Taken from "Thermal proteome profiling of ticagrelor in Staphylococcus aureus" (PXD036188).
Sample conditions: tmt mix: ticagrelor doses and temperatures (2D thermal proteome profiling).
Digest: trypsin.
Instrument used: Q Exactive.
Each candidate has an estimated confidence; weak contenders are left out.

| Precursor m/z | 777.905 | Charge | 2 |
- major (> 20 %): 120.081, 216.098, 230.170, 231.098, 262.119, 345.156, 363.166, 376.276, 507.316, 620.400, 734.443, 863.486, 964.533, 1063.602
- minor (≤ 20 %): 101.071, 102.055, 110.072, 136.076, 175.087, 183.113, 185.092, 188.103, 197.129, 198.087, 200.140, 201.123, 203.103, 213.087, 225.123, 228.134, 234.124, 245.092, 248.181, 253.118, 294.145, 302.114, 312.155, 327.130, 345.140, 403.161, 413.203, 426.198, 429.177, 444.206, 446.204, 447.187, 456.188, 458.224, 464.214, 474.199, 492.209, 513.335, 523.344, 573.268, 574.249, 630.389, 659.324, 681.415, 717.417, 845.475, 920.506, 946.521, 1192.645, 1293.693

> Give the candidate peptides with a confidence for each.
FNTEVTENLMK(tmt) (prob. 99%)

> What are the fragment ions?
102.055: imm. E
120.081: imm. F
183.113: int. VT-H2O
188.103: int. NT-CO
198.087: int. NT-H2O
200.140: int. NL-CO
201.123: int. VT
203.103: int. TE-CO
213.087: int. TE-H2O
216.098: int. NT
228.134: int. NL
230.170: whole tag
231.098: int. TE
234.124: a2+
245.092: b2-NH3+
262.119: b2+
327.130: int. NTE-H2O
345.140: int. NTE
345.156: b3-H2O+
363.166: b3+
376.276: y1+
444.206: int. NTEV
458.224: int. TENL
464.214: a4+
474.199: b4-H2O+
492.209: b4+
507.316: y2+
573.268: b5-H2O+
574.249: b5-NH3+
620.400: y3+
717.417: y4-NH3+
734.443: y4+
845.475: y5-H2O+
863.486: y5+
946.521: y6-H2O+
964.533: y6+
1063.602: y7+
1192.645: y8+
1293.693: y9+

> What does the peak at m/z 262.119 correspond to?
Ion b2+ is the peak at m/z 262.119: the first 2 residues (FN), charge 1+.

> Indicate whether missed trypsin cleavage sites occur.
Zero.

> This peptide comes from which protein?
Large ribosomal subunit protein uL5 (rplE, Q99S33), residues 8 to 18.